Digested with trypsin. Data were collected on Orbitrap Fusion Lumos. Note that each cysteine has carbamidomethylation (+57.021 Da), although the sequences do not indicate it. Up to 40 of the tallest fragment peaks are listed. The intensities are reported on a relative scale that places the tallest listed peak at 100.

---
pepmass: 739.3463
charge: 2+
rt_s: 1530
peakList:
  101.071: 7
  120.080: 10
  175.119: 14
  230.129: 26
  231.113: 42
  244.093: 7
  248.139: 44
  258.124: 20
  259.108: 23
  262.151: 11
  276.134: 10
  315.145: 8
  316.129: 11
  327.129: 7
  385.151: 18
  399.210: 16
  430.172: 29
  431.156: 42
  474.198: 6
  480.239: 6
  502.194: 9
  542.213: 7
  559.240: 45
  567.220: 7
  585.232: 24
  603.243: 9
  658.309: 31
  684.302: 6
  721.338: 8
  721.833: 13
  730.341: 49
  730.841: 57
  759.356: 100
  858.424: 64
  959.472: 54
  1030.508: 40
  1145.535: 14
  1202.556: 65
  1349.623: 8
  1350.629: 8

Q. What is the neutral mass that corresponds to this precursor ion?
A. 1476.678 Da; that is (m/z − 1.00728) times 2.

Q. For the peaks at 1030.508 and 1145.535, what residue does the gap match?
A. The separation is 115.027, consistent with aspartate (D) at residue mass 115.027.

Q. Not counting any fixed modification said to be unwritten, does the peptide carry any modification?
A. Modifications to report: none.

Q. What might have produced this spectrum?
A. QFGDATVTVCHSR (0.99)

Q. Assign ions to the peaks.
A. a(1) = 101.071, imm F = 120.080, y(1) = 175.119, internal-GDA = 244.093, a(2) = 248.139, b(2)-18 = 258.124, b(2)-17 = 259.108, y(2) = 262.151, b(2) = 276.134, b(3)-18 = 315.145, b(3)-17 = 316.129, y(3) = 399.210, b(4)-18 = 430.172, b(4)-17 = 431.156, y(8)^2 = 480.239, b(5)-17 = 502.194, y(4)-17 = 542.213, y(4) = 559.240, b(6)-17 = 603.243, y(5) = 658.309, precursor-18^2 = 730.341, precursor-18^2 iso1 = 730.841, y(6) = 759.356, y(7) = 858.424, y(8) = 959.472, y(9) = 1030.508, y(10) = 1145.535, y(11) = 1202.556, y(12) = 1349.623, y(12) iso1 = 1350.629

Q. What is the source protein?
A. Bifunctional protein FolD (folD, A0A0S3UI34), residues 183 to 195.

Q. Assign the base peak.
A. The peak at m/z 759.356 belongs to y(6), i.e. the last 6 residues (TVCHSR), charge 1+.